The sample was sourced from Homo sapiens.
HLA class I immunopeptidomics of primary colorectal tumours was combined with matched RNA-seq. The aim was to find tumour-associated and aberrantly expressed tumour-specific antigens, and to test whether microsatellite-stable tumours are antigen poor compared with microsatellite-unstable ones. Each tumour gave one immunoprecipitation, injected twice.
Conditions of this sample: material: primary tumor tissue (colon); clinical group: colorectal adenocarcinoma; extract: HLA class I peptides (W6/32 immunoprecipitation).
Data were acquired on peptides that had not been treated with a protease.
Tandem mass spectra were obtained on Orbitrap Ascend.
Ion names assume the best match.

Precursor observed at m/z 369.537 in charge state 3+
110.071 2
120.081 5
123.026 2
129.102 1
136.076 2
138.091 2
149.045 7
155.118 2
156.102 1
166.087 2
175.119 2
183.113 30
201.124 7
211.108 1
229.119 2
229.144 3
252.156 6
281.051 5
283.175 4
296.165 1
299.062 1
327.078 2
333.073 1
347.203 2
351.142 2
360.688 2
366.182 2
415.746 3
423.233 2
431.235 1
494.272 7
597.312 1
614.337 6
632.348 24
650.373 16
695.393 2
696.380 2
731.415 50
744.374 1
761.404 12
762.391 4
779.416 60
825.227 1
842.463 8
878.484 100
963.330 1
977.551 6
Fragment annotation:
166.087 → y1
423.233 → y3
494.272 → y4
650.373 → y5
779.416 → y6
878.484 → y7
977.551 → y8
229.119 → b2
761.404 → y6-H2O
762.391 → y6-NH3
431.235 → y7-NH3 2+
211.108 → b2-H2O
201.124 → a2
120.081 → imm. F
Best hit: EVVERATRF
Assignment confidence: firm, 99%
Modifications: none
Share of listed intensity explained: 56%
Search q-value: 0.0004
Organism: Homo sapiens
Precursor neutral mass: 1105.589 Da